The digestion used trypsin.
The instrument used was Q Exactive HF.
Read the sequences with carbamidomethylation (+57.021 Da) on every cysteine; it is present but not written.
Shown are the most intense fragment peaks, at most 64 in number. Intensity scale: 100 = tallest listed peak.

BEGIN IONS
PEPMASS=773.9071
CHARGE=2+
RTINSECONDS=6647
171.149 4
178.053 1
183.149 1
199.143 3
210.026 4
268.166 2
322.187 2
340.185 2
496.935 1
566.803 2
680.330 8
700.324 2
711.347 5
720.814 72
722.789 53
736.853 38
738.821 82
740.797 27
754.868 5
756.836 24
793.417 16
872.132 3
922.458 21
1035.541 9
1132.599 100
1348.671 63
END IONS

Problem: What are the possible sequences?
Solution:
* VVSEPLELTQEFR - very strong, 99%

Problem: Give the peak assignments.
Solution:
* 322.187 = y2
* 680.330 = y5
* 793.417 = y6
* 922.458 = y7
* 1035.541 = y8
* 1132.599 = y9
* 566.803 = y9++
* 1348.671 = y11
* 199.143 = b2
* 268.166 = b3-H2O
* 171.149 = a2
* 340.185 = int(EPL)

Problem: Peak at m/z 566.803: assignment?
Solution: Ion: y9++. m/z: 566.803. Corresponds to the last 9 residues (PLELTQEFR), charge 2+.